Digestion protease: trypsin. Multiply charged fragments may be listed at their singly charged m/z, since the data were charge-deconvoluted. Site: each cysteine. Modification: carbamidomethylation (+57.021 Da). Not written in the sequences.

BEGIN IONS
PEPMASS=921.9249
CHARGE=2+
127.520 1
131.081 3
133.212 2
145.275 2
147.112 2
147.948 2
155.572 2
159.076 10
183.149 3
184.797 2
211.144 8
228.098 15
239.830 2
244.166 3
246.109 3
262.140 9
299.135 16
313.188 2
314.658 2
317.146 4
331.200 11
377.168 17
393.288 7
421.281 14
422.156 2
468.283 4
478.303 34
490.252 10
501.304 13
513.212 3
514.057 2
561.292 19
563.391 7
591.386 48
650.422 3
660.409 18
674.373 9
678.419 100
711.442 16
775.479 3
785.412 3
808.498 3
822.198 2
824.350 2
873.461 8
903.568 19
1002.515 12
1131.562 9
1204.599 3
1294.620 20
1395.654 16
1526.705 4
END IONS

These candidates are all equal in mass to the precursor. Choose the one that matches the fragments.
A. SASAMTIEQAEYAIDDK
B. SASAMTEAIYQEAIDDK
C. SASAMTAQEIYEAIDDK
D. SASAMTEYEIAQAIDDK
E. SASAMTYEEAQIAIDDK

SASAMTYEEAQIAIDDK, choice E. Matching the b and y ions to the spectrum gives 11 for A, 11 for B, 11 for C, 13 for D and 15 for E.

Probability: 99%
Peak identities: 147.112 (y_1), 262.140 (y_2), 377.168 (y_3), 490.252 (y_4), 561.292 (y_5), 674.373 (y_6), 873.461 (y_8), 1002.515 (y_9), 1131.562 (y_10), 1294.620 (y_11), 1395.654 (y_12), 1526.705 (y_13), 159.076 (b_2), 246.109 (b_3), 317.146 (b_4), 785.412 (y_7-NH3), 228.098 (b_3-H2O), 299.135 (b_4-H2O), 131.081 (a_2), 313.188 (AQI internal), 422.156 (YEE internal)